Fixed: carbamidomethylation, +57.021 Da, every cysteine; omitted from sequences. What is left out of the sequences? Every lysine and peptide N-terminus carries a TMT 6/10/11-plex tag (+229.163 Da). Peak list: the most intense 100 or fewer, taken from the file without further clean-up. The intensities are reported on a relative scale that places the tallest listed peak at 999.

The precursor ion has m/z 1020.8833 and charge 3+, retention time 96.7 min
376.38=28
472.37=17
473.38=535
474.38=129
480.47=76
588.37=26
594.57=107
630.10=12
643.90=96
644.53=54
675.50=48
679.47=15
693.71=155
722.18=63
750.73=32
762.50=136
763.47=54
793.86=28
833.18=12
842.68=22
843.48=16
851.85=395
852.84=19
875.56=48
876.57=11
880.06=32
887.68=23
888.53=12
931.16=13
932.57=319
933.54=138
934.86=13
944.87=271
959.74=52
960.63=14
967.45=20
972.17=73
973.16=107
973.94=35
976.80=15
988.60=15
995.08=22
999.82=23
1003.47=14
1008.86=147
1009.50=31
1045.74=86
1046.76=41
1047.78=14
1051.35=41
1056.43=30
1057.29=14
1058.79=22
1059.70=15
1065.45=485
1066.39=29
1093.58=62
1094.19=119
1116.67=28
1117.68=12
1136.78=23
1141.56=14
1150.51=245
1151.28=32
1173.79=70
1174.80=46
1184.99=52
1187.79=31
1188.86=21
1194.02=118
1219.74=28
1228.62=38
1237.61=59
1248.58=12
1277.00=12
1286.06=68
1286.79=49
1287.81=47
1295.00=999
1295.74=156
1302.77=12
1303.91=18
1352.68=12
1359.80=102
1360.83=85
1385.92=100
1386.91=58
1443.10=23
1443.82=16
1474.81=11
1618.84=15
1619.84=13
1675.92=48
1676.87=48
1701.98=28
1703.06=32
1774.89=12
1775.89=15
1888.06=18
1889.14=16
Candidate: QKEDVEVVGGSDGEGAIGLSSDPK - confident, 99%
Modifications: only the fixed ones
Calculated monoisotopic mass: 3059.6231 Da
Error: +1.6 ppm
Matched intensity: 80%
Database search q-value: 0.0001
Protein's organism: Homo sapiens
Residues whose order the peaks leave open: Q1-D4
Peak annotations: 376.38 y1 | 473.38 y2 | 588.37 y3 | 675.50 y4 | 762.50 y5 | 875.56 y6 | 932.57 y7 | 1045.74 y8 | 1116.67 y9 | 1359.80 y12 | 1474.81 y13 | 1618.84 y15 | 1675.92 y16 | 959.74 b4 | 480.47 b4++ | 1058.79 b5 | 1187.79 b6 | 594.57 b6++ | 1286.79 b7 | 643.90 b7++ | 1385.92 b8 | 693.71 b8++ | 722.18 b9++ | 750.73 b10++ | 1701.98 b12 | 851.85 b12++ | 880.06 b13++ | 1888.06 b14 | 944.87 b14++ | 973.16 b15++ | 1008.86 b16++ | 1065.45 b17++ | 1093.58 b18++ | 1150.51 b19++ | 1194.02 b20++ | 1295.00 b22++ | 842.68 b12-H2O++ | 474.38 y2 M+1 | 763.47 y5 M+1 | 876.57 y6 M+1 | 933.54 y7 M+1 | 960.63 b4 M+1 | 1046.76 y8 M+1 | 1059.70 b5 M+1 | 1117.68 y9 M+1 | 1188.86 b6 M+1 | 1287.81 b7 M+1 | 1360.83 y12 M+1 | 1386.91 b8 M+1 | 1619.84 y15 M+1 | 1676.87 y16 M+1 | 1703.06 b12 M+1 | 1889.14 b14 M+1

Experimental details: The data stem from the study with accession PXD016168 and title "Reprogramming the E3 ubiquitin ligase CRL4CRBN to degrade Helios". Source organism: Homo sapiens. The sample: run type: fraction series; strain: Jurkat; material: cells; health: T-cell acute lymphoblastic leukemia cell line; time: 4 hours; tmt channels: vehicle (DMSO) x3, ALV1 1 µM, ALV2 1 µM; fraction: 12. The peptides come from proteins digested with trypsin. Instrument used: Orbitrap Fusion Lumos. Fragmentation used: CID. Low-resolution MS/MS; allow 0.5 m/z on fragment masses.